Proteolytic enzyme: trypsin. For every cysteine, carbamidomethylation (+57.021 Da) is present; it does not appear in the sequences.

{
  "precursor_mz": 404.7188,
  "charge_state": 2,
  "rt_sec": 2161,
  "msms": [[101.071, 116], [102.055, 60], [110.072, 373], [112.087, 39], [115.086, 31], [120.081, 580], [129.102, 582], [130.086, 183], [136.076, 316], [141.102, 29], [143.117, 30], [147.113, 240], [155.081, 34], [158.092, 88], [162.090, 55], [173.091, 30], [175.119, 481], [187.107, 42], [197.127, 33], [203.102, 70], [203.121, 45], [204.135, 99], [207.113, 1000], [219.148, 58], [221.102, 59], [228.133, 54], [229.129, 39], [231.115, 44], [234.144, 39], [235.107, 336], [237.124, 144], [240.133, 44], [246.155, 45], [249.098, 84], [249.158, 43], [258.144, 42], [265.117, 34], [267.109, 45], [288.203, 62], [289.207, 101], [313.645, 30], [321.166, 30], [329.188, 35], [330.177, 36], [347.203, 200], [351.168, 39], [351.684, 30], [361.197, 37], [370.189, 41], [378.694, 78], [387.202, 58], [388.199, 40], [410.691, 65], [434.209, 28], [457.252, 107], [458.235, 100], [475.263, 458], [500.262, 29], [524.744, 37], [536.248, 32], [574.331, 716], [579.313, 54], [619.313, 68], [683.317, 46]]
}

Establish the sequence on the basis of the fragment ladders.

The precursor at m/z 404.7188, charge 2+, has a neutral mass of 807.423 Da.

y-ion series, C-terminus onward, starting at 19.018 (water plus a proton):
y1 175.119: +156.101 = R
y2 246.155: +71.036 = A
y3 347.203: +101.048 = T
y4 475.263: +128.060 = Q
y5 574.331: +99.068 = V
The gap from the last y ion to the whole peptide (MH+) is 234.10, which corresponds to possibly A + Y, or F + S, or H + P (order not shown)

Combined: <gap 234.10>VQTAR. These steps give only the mass of each gap.

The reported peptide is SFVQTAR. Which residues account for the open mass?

234.10: SF, 234.100 by calculation
Total: 807.424 Da calculated, 807.423 Da from the precursor.

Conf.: firm
Peaks accounted for:
207.113  a2
574.331  y5
120.081  imm(F)
175.119  y1
475.263  y4
235.107  b2
347.203  y3
101.071  imm(Q)
457.252  y4-H2O
458.235  y4-NH3
158.092  y1-NH3
228.133  int VQ
246.155  y2
229.129  y2-NH3
112.087  imm(R-NH3)
330.177  y3-NH3
155.081  int TA-H2O
173.091  int TA